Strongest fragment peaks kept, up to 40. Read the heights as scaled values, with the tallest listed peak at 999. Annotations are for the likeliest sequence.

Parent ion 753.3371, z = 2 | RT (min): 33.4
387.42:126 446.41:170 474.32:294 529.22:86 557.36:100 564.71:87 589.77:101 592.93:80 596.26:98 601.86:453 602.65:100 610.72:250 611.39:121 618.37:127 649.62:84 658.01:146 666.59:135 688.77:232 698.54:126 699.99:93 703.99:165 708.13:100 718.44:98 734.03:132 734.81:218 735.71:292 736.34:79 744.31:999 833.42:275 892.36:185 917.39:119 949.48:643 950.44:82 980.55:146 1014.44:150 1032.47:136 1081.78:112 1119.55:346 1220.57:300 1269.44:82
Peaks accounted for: 474.32 [y_4], 718.44 [y_6], 892.36 [y_7], 949.48 [y_8], 1119.55 [y_10], 1220.57 [y_11], 703.99 [y_12 2+], 557.36 [b_5], 917.39 [b_8], 1032.47 [b_9], 601.86 [y_11-H2O 2+], 1014.44 [b_9-H2O], 387.42 [y_3 or b_3], 744.31 [prec-H2O 2+], 950.44 [y_8 13C]
Putative peptide: VWTGLGC[+71.0371]EDSPDR (high)
Matched intensity: 55%

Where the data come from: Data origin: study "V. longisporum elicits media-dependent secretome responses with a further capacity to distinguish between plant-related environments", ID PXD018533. Sample origin: Verticillium longisporum. Supernatant proteins precipitated with TCA/acetone, separated by 12% SDS-PAGE, lanes cut into ten slices, in-gel trypsin digestion; C18 PepMap nano-LC with LTQ Velos Pro MS/MS; Proteome Discoverer Sequest/Mascot search, spectral counting. Recorded for this sample: strain: Vl43; material: culture supernatant (exoproteome); medium: simulated xylem medium; time: 4 days in test medium after 4 days pre-culture. The protein sample was treated with trypsin for digestion. Tandem mass spectra were obtained on LTQ Orbitrap Velos by means of CID fragmentation. MS2 resolution: low (0.5 m/z tolerance).